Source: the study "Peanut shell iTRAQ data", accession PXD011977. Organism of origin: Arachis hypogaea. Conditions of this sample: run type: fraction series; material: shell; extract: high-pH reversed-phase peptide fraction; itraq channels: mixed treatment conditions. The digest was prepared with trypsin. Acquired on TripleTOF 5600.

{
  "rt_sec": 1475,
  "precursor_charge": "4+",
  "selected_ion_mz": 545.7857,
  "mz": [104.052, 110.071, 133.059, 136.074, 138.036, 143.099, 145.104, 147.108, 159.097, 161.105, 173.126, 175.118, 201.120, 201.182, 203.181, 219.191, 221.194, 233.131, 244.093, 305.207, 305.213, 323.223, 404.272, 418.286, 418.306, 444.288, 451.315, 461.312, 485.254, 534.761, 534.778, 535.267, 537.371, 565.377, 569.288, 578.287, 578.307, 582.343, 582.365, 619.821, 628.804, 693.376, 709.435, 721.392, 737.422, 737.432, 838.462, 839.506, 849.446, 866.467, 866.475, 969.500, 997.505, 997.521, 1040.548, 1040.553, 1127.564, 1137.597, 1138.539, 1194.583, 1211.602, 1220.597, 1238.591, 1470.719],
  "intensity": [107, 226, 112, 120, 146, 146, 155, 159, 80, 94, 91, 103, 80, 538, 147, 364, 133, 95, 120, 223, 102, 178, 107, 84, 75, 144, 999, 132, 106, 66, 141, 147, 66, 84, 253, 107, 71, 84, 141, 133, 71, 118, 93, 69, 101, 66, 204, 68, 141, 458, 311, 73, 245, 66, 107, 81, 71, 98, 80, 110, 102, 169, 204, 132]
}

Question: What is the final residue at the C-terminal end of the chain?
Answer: The residue is lysine (K).

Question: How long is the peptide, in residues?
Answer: The peptide has 13 residues.

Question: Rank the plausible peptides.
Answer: (+304.21)-RFEEMASTVDQMK(+304.21) (very strong)

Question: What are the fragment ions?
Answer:
imm(M) 104.052
intact tag 305.213
y1 451.315
b1 461.312
b6(2+) 534.778
b7-18(2+) 569.288
b7(2+) 578.287
y2 582.365
b8-18(2+) 619.821
b8(2+) 628.804
a3 709.435
b3 737.422
b4-17 849.446
b4 866.467
b5 997.505
b7-17 1138.539
b8-18 1238.591
b10 1470.719

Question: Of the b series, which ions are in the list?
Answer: b1, b3, b4, b5, b6, b7, b8 and b10.

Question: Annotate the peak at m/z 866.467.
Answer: m/z 866.467: b4, the first 4 residues (RFEE), charge 1+.

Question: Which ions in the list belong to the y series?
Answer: y1 and y2.

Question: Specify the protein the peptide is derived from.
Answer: Eukaryotic translation initiation factor 3 subunit C (Ahy_B05g078642, A0A444Z7Q6), residues 64 to 76; it is shared, with other genes numbering 3.